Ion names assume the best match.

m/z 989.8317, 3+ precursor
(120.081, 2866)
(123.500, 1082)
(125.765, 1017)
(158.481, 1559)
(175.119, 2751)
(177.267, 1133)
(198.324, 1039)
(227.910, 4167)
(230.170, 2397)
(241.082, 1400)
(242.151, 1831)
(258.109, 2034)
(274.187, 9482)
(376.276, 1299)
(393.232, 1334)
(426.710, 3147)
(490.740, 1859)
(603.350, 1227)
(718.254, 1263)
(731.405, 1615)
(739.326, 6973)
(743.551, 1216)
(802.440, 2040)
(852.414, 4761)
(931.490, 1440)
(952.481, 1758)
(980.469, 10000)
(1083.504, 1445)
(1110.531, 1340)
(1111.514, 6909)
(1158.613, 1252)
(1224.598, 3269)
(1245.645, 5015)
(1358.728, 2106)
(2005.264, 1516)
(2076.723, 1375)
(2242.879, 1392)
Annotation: 980.469 [b6], 274.187 [y2], 739.326 [b4], 1111.514 [b7], 1245.645 [y11], 852.414 [b5], 1224.598 [b8], 175.119 [y1], 230.170 [cleaved tag], 1358.728 [y12], 802.440 [y7], 258.109 [int. QE], 242.151 [int. LQ], 952.481 [a6], 731.405 [y6], 931.490 [y8], 393.232 [b1], 1158.613 [y10], 603.350 [y5]
Leading candidate: (+229.16)-YC(+57.02)GQ(+0.98)LQMIQEQISNLEAQITDVR (95%)
Elemental formula: C123[13C]4H208N33[15N]O43S2
Neutral mass: 2966.473 Da
Residues the ladder does not order: C2-Q4, Q9-Q11, N14-L15, I19-D21

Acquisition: Taxon: Homo sapiens. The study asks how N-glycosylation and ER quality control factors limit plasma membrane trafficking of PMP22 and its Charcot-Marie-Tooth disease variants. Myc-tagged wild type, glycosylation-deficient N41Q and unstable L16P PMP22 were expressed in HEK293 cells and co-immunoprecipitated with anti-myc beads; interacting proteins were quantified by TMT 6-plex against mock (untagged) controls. Sample conditions: strain: HEK293; material: cell lysate; treatment: anti-myc co-immunoprecipitation (PMP22 bait); extract: anti-myc immunoprecipitate; method: TMT 6-plex, MudPIT LC-MS/MS. Digestion protease: trypsin. MS2 fragmentation method: HCD.